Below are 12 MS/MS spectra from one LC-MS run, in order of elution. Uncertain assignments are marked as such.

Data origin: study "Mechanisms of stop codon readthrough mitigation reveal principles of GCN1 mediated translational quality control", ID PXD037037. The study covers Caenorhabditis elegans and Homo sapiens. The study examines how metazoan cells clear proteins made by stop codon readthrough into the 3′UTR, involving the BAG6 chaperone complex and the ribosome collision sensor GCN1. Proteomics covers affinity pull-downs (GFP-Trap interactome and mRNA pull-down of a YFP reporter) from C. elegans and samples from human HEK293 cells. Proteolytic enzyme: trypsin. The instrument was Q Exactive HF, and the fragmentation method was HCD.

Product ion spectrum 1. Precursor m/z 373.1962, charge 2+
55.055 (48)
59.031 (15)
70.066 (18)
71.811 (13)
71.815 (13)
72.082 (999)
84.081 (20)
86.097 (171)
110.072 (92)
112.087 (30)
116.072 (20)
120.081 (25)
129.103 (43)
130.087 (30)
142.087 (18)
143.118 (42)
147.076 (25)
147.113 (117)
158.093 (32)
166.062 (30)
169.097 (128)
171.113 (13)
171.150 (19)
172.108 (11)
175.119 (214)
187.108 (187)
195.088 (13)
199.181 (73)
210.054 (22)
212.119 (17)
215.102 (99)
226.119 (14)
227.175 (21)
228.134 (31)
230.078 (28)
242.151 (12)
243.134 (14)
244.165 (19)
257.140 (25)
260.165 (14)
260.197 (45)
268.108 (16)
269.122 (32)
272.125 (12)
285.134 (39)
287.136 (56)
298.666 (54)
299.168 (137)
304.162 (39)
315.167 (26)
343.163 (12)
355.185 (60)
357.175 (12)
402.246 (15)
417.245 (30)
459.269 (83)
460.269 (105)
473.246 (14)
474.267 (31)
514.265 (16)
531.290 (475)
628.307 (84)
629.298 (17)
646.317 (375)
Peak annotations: y1+ 175.119 | y2+ 304.162 | y3+ 417.245 | y4+ 474.267 | y5+ 531.290 | y6+ 646.317 | b2+ 215.102 | b3+ 272.125 | y1-NH3+ 158.093 | y2-NH3+ 287.136 | y5-NH3+ 514.265 | y5-H2O++ 257.140 | y6-H2O+ 628.307 | a2+ 187.108 | int. GI-CO 143.118 | int. GI 171.113 | int. GGI 228.134 | int. DGG 230.078 | int. IE 243.134 | int. DGGI 343.163 | int. GGIE 357.175 | immonium V 72.082 | immonium L/I 86.097 | immonium R-NH3 112.087
Proposed sequence: VDGGIER, probability 0.95
Share of listed intensity explained: 66%; Bond coverage: 6 of 6; From protein: Very-long-chain 3-oxooacyl-coA reductase let-767 (let-767, Q09517); Protein positions: 147-153

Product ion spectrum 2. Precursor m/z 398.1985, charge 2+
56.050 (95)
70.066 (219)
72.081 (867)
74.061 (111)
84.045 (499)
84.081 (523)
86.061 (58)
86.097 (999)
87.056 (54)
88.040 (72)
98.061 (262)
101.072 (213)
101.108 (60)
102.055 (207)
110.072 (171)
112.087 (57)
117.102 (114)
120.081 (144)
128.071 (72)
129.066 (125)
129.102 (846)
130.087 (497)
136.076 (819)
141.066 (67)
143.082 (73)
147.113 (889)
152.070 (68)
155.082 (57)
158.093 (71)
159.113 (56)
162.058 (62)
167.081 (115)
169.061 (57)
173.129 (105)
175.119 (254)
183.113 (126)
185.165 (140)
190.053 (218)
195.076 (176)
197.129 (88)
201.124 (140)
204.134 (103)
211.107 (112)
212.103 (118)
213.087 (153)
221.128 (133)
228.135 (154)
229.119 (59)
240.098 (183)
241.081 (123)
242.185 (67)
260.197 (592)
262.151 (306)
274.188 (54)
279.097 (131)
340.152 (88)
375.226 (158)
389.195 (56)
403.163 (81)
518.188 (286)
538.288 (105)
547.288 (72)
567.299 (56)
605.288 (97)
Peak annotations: none made
Proposed sequence: not identified

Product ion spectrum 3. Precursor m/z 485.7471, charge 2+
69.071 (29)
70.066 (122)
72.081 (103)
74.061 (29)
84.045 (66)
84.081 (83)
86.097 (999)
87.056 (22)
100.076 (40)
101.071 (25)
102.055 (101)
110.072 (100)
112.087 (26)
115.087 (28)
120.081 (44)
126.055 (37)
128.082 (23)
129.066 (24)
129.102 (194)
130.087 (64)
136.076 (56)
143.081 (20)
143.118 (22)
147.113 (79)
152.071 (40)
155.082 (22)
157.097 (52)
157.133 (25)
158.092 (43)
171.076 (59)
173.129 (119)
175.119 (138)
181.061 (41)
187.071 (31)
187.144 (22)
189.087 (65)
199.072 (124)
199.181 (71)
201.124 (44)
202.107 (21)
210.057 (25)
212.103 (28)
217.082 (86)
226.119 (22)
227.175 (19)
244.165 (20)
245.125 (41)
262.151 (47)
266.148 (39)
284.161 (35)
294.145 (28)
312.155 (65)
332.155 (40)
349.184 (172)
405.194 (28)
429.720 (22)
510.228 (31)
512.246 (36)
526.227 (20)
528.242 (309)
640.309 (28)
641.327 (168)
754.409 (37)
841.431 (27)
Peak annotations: none made
Proposed sequence: none found

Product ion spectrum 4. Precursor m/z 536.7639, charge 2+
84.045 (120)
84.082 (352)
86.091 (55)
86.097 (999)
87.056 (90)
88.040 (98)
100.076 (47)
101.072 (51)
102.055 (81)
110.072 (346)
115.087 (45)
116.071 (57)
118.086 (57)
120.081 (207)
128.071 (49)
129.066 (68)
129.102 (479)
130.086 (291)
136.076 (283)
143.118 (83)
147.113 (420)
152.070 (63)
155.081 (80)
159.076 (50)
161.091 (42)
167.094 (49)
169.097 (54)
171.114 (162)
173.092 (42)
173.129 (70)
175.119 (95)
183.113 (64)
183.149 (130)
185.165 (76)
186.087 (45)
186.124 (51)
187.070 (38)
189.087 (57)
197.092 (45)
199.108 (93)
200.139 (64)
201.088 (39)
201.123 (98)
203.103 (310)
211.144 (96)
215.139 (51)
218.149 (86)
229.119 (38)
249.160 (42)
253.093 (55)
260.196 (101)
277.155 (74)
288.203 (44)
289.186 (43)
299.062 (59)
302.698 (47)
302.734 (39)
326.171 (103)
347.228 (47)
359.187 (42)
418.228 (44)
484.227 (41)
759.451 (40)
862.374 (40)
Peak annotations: none made
Proposed sequence: none found

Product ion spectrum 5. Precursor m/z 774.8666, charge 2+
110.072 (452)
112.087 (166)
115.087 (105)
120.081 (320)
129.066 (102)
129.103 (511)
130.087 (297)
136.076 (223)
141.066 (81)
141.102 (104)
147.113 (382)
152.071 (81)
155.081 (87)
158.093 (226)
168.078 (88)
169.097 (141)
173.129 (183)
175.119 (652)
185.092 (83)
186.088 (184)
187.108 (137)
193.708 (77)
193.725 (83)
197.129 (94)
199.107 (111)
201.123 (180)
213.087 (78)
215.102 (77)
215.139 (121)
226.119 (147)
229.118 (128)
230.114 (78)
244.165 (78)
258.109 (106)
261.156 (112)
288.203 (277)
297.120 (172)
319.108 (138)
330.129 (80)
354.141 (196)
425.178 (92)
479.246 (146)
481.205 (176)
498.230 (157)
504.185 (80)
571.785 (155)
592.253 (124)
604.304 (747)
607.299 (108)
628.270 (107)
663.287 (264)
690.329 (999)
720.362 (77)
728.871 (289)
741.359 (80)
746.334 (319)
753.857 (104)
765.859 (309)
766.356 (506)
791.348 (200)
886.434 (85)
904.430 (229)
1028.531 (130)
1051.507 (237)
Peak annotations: none made
Proposed sequence: unassigned

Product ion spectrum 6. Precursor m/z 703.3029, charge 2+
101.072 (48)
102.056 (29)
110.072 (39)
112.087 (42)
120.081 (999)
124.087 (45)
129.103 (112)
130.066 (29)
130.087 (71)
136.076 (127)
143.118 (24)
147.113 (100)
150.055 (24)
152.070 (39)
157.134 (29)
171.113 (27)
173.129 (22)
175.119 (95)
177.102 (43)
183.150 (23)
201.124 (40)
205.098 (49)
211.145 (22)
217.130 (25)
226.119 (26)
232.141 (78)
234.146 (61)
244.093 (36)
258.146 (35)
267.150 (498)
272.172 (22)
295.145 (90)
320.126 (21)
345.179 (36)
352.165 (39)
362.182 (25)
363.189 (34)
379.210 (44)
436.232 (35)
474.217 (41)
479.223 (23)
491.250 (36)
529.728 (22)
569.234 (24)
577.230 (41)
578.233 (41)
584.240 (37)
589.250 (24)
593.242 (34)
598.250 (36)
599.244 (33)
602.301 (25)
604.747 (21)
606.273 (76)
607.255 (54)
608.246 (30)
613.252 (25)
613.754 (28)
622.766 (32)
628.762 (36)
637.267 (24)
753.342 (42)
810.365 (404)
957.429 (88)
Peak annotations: none made
Proposed sequence: unassigned

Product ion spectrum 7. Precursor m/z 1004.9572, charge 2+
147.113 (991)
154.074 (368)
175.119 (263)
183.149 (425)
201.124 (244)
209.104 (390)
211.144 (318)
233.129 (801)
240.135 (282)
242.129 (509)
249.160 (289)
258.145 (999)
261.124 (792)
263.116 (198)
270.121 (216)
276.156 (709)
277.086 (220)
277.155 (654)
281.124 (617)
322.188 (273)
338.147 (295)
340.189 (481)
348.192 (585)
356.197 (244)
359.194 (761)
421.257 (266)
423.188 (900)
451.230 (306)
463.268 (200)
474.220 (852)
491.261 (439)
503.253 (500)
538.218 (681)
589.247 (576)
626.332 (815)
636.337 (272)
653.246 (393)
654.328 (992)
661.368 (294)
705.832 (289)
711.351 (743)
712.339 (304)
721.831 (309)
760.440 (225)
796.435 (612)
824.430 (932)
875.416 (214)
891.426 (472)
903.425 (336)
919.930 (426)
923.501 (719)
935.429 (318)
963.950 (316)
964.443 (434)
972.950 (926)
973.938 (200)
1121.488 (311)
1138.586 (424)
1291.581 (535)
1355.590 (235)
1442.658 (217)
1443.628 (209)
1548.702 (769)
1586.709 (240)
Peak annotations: none made
Proposed sequence: none found

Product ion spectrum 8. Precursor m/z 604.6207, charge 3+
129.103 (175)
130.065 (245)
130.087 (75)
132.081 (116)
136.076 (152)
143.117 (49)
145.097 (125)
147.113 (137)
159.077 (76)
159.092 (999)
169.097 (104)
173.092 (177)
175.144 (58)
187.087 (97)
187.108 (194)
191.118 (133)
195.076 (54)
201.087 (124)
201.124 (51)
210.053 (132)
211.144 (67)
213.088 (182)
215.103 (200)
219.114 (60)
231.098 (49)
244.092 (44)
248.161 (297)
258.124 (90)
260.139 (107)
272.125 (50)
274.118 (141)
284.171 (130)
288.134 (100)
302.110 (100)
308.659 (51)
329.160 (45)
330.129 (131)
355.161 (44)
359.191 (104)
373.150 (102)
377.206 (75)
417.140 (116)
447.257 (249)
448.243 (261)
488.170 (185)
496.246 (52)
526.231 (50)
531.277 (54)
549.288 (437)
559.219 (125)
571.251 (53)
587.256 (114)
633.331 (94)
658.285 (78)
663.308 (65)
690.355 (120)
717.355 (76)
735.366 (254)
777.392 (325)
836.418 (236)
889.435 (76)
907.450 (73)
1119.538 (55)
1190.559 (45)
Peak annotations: none made
Proposed sequence: none found

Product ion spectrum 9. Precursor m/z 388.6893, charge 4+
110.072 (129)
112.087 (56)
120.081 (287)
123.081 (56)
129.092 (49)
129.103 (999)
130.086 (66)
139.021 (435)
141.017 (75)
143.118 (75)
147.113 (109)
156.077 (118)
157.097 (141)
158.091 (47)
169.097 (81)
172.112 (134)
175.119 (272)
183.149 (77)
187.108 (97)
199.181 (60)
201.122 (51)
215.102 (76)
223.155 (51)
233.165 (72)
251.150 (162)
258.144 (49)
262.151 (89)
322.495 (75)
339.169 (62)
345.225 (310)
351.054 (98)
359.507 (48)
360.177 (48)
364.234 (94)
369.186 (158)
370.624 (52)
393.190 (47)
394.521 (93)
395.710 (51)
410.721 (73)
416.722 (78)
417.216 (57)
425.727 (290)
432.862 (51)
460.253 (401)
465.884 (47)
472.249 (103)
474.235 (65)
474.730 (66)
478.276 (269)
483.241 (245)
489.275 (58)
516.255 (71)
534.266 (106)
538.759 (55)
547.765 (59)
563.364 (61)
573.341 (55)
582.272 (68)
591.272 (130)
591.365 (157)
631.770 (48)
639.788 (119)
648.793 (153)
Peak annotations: none made
Proposed sequence: no reliable match

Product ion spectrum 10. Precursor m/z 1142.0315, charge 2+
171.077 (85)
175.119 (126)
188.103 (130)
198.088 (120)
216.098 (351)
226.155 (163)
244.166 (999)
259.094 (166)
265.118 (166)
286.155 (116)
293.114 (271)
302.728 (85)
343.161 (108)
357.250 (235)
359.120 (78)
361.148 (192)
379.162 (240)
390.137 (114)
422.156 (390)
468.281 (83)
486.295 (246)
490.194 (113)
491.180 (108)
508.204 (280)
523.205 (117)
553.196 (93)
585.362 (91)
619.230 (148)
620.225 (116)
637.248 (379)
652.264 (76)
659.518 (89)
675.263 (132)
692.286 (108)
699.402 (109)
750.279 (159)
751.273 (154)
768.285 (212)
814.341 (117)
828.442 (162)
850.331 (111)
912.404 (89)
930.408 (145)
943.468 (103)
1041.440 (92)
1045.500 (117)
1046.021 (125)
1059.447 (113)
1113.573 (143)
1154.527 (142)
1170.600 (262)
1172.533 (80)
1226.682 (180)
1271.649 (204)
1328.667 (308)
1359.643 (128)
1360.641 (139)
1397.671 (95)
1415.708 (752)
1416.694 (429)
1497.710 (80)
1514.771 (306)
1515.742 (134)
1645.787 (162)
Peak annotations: none made
Proposed sequence: unassigned
Seems to contain ions of: NTYEEMVSGTGGLDENVELPK [z=2] - b2+ 216.098 | y2+ 244.166 | y3+ 357.250 | b3+ 379.162 | y4+ 486.295 | b4+ 508.204 | y5+ 585.362 | b5+ 637.248 | y6+ 699.402 | b6+ 768.285 | y7+ 828.442 | y8+ 943.468 | y10+ 1113.573 | y11+ 1170.600 | y12+ 1271.649 | y13+ 1328.667 | y14+ 1415.708 | y15+ 1514.771

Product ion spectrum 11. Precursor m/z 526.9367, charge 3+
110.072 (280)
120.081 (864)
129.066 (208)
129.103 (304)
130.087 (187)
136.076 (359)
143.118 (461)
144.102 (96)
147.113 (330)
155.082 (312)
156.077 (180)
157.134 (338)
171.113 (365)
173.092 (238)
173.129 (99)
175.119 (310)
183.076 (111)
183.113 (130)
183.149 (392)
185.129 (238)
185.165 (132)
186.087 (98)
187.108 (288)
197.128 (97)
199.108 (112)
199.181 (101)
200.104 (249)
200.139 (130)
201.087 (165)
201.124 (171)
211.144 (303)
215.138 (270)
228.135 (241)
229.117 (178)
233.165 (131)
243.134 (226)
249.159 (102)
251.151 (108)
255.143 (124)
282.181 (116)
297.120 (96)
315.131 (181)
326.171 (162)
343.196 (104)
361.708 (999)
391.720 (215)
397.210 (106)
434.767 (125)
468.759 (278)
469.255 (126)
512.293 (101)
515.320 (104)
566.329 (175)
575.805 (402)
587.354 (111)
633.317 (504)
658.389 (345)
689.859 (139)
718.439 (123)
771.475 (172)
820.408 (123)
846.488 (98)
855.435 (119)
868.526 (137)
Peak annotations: y1+ 175.119 | y5++ 361.708 | y7++ 468.759 | y9++ 575.805 | y10++ 633.317 | y11++ 689.859 | b2+ 201.087 | y2-NH3+ 255.143 | y6-NH3+ 820.408 | b2-H2O+ 183.076 | a2+ 173.092 | immonium F 120.081
Proposed sequence: EALDVDVDFRFPR, probability 0.95
Share of listed intensity explained: 30%; Bond coverage: 6 of 12; From protein: Mitochondrial Ribosomal Protein, Large (mrpl-39, Q4W5T0); Protein positions: 152-164

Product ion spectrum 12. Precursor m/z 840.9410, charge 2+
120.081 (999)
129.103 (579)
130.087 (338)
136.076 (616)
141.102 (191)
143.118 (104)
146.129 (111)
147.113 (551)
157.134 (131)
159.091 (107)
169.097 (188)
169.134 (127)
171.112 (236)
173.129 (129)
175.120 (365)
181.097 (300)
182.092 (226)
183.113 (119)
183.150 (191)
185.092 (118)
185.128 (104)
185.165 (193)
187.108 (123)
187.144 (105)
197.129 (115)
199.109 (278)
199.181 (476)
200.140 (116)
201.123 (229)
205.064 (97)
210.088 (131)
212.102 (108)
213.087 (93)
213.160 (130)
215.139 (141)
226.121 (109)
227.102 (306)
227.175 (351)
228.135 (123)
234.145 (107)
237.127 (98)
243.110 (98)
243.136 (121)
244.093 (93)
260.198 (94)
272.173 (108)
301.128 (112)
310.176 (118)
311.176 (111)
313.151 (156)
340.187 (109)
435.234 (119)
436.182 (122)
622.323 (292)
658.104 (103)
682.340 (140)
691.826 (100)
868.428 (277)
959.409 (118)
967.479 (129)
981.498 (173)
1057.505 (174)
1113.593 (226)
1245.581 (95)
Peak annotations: none made
Proposed sequence: unidentified